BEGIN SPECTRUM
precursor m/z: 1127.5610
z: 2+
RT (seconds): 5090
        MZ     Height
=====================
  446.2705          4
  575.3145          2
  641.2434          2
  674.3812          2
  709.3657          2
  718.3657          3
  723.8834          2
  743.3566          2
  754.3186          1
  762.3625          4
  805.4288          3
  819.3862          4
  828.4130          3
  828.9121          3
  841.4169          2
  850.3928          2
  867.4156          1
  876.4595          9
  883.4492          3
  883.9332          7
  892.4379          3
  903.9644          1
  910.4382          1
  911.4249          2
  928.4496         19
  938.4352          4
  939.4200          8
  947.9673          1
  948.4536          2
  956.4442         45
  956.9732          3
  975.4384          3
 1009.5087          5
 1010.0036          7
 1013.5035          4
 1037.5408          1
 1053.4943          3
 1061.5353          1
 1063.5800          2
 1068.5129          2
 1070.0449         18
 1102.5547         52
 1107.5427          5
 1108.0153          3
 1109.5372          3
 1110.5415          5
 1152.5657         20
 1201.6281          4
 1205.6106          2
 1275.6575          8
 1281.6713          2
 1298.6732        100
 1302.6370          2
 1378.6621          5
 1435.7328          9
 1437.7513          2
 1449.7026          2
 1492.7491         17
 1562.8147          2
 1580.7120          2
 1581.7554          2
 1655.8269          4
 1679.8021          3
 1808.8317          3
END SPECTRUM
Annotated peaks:
446.2705	y4
575.3145	y5 +E
674.3812	y6 +V
805.4288	y7 +M
876.4595	y8 +A
1102.5547	y10 +PE
1201.6281	y11 +V
1298.6732	y12 +P
1435.7328	y13 +H
718.3657	y13++
1492.7491	y14 +G
1655.8269	y15 +Y
828.4130	y15++
892.4379	y16++ +Q
956.9732	y17++ +E
1013.5035	y18++ +L
1070.0449	y19++ +L
762.3625	b6
819.3862	b7 +G
956.4442	b8 +H
1053.4943	b9 +P
1152.5657	b10 +V
1378.6621	b12 +PE
1449.7026	b13 +A
1679.8021	b15 +MV
1808.8317	b16 +E
948.4536	b17++ +S
709.3657	y13-H2O++
883.9332	y16-NH3++
947.9673	y17-H2O++
1061.5353	y19-NH3++
938.4352	b8-H2O
939.4200	b8-NH3
975.4384	b18-NH3++
928.4496	a8
828.9121	y15++ 13C
Candidate sequences:
1. DLLEQYGHPVPEAMVESALR, firm
Precursor error: -1.1 ppm | Bond coverage: 16 of 19 | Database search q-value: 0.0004

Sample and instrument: For digestion, trypsin was used. Instrument: LTQ Orbitrap Velos (fragmentation by CID).